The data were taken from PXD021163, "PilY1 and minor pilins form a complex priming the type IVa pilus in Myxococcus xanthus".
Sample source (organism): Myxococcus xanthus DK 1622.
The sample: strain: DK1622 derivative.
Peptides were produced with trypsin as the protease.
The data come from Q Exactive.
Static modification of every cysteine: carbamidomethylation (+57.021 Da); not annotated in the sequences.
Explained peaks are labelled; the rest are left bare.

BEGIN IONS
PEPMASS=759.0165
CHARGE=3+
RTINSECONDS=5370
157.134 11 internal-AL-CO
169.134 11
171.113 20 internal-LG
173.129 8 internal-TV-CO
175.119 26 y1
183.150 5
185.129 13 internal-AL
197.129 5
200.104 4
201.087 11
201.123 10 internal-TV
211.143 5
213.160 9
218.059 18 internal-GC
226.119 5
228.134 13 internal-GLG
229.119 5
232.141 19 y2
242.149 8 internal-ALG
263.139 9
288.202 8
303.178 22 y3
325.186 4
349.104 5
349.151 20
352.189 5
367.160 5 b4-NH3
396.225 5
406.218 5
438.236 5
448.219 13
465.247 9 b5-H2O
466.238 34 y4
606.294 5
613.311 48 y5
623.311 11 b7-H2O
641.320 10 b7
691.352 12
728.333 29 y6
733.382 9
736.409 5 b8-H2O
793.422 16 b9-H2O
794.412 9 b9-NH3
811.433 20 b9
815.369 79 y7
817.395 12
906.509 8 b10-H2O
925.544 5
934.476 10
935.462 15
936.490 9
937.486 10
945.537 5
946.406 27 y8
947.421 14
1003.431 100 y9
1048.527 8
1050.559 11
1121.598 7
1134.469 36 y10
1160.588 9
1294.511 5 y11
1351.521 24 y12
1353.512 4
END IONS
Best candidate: QGPTVSALGLGCMGMSDFYAGR (confidence 99%)
Explained intensity: 69% | Bonds covered: 14 of 21 | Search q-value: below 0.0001 | Source protein: Oxidoreductase, aldo/keto reductase family (MXAN_0303, Q1DFJ0) | Position in protein: 9-30